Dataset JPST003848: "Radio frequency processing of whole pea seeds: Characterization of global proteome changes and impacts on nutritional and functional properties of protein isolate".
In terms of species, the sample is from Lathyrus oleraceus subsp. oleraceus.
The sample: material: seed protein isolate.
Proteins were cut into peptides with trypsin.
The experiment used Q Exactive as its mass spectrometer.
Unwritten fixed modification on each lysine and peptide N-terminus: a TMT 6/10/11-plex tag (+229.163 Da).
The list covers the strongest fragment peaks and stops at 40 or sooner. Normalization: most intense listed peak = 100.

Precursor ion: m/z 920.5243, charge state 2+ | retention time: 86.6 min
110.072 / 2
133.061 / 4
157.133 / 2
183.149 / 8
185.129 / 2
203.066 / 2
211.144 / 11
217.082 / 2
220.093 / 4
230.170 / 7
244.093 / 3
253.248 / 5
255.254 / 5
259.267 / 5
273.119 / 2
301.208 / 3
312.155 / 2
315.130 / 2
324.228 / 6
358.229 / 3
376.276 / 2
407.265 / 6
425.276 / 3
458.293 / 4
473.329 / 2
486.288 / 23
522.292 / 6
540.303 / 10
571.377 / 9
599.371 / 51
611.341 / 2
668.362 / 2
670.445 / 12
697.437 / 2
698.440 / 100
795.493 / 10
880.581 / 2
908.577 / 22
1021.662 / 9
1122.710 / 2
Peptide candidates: {"AGQLVPLLTDAGAIASN": 0.99}
Formula: C78[13C]4H139N20[15N]O26 | Calculated mass: 1839.0305 Da | Organism: Pisum sativum | Measured neutral mass: 1839.034 Da | Peptide ends: one end was not made by the enzyme
What each peak is:
110.072 / 2 [?]
133.061 / 4 [y1]
157.133 / 2 [AI-CO internal]
183.149 / 8 [PL-CO internal]
185.129 / 2 [AI internal]
203.066 / 2 [y2-NH3]
211.144 / 11 [PL internal]
217.082 / 2 [TD internal]
220.093 / 4 [y2]
230.170 / 7 [whole tag]
244.093 / 3 [DAG internal]
253.248 / 5 [?]
255.254 / 5 [?]
259.267 / 5 [?]
273.119 / 2 [y3-H2O]
301.208 / 3 [b1]
312.155 / 2 [?]
315.130 / 2 [DAGA internal]
324.228 / 6 [PLL internal]
358.229 / 3 [b2]
376.276 / 2 [?]
407.265 / 6 [?]
425.276 / 3 [PLLT internal]
458.293 / 4 [a3]
473.329 / 2 [?]
486.288 / 23 [b3]
522.292 / 6 [?]
540.303 / 10 [PLLTD internal]
571.377 / 9 [a4]
599.371 / 51 [b4]
611.341 / 2 [PLLTDA internal]
668.362 / 2 [?]
670.445 / 12 [a5]
697.437 / 2 [?]
698.440 / 100 [b5]
795.493 / 10 [b6]
880.581 / 2 [a7]
908.577 / 22 [b7]
1021.662 / 9 [b8]
1122.710 / 2 [b9]